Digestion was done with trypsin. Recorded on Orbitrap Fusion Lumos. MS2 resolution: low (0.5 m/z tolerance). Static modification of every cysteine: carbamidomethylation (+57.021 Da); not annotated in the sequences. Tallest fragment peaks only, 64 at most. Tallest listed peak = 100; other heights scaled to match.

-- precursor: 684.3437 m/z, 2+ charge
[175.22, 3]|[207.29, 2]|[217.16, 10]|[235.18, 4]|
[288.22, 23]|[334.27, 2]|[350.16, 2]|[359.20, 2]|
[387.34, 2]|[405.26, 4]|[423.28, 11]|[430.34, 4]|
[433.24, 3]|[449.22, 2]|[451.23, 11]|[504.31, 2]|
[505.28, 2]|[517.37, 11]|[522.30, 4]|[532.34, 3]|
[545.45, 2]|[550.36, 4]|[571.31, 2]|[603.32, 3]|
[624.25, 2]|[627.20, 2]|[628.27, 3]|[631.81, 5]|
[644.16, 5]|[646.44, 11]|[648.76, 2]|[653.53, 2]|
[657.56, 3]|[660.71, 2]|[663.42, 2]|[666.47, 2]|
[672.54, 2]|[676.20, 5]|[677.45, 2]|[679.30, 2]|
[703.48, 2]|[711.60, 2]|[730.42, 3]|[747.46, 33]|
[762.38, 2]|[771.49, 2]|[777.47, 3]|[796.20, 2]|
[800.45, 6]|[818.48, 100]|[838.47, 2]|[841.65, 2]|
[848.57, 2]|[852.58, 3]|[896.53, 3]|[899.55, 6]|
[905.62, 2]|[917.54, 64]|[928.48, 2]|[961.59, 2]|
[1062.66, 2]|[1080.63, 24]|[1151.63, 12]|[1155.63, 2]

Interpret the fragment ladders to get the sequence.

The neutral mass is 1366.673 Da for the 2+ precursor at m/z 684.3437.

y ladder, read from the C-terminal end, beginning with water plus a proton (19.018):
y1 175.22: +156.20 = R
y 430.34: +255.12 = a gap consistent with R + V
y 517.37: +87.03 = S
y 646.44: +129.07 = E
y 747.46: +101.02 = T
y 818.48: +71.02 = A
y 917.54: +99.06 = V
y 1080.63: +163.09 = Y
y 1151.63: +71.00 = A
Step from the last y ion to MH+: 216.05 = a gap consistent with D + T, or E + S

b series, reading in from the N-terminus, initial value a proton (1.007):
b2 217.16: +216.15 = a gap consistent with D + T, or E + S
b3 288.22: +71.06 = A
b4 451.23: +163.01 = Y
b5 550.36: +99.13 = V

Sequence with mass gaps: (216.15 Da)AYVATES(255.12 Da)R.

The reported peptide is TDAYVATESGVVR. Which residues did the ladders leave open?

- TD: calculated 216.075, observed 216.15
- GVV: calculated 255.158, observed 255.12
Whole peptide: calculated 1366.673 Da, measured 1366.673.

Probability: 0.99
Marked peaks: {"y8": 818.48, "y9": 917.54, "y7": 747.46, "y10": 1080.63, "b3": 288.22, "y11": 1151.63, "y6": 646.44, "b4": 451.23, "y5": 517.37, "a4": 423.28, "b2": 217.16, "y8-H2O": 800.45, "y9-H2O": 899.55, "b5": 550.36, "a5": 522.30, "y4": 430.34, "y7-NH3": 730.42, "b6-H2O": 603.32, "b5-H2O": 532.34, "b4-H2O": 433.24, "y1": 175.22, "y10-H2O": 1062.66}